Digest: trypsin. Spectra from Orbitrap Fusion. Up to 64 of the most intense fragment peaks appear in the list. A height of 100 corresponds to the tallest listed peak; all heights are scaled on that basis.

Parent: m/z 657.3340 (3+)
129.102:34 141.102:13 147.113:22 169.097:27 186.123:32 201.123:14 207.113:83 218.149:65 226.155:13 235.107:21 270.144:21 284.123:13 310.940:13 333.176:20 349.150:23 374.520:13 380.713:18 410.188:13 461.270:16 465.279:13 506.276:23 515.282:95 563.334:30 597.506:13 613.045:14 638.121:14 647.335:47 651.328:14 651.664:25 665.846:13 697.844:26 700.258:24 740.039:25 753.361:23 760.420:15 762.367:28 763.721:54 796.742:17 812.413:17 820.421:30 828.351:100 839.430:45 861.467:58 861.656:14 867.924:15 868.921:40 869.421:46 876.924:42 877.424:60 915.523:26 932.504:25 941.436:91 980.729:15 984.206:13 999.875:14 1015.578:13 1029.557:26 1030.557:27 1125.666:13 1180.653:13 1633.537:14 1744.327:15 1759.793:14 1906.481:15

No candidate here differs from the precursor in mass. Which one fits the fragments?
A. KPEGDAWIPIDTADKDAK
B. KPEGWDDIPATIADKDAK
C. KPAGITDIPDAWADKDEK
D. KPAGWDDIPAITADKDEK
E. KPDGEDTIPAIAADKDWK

B, that is, KPEGWDDIPATIADKDAK. b and y ions matched in the spectrum: 8 for A, 16 for B, 2 for C, 2 for D and 4 for E.

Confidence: 99%
Identified fragments: y1-H2O = 129.102; y1 = 147.113; b3-H2O 2+ = 169.097; y2-NH3 = 201.123; y2 = 218.149; b2 = 226.155; internal PAT = 270.144; internal PEG = 284.123; y3 = 333.176; y7 2+ = 380.713; y4 = 461.270; y10-H2O 2+ = 506.276; y10 2+ = 515.282; y6 = 647.335; precursor-H2O 3+ = 651.328; precursor-NH3 3+ = 651.664; b13 2+ = 697.844; internal PEGWDD = 700.258; y7 = 760.420; b7 = 828.351; y8 = 861.467; b16-H2O 2+ = 867.924; b16 2+ = 876.924; b16 2+ isotope = 877.424; y9 = 932.504; b8 = 941.436; y10 = 1029.557; y10 isotope = 1030.557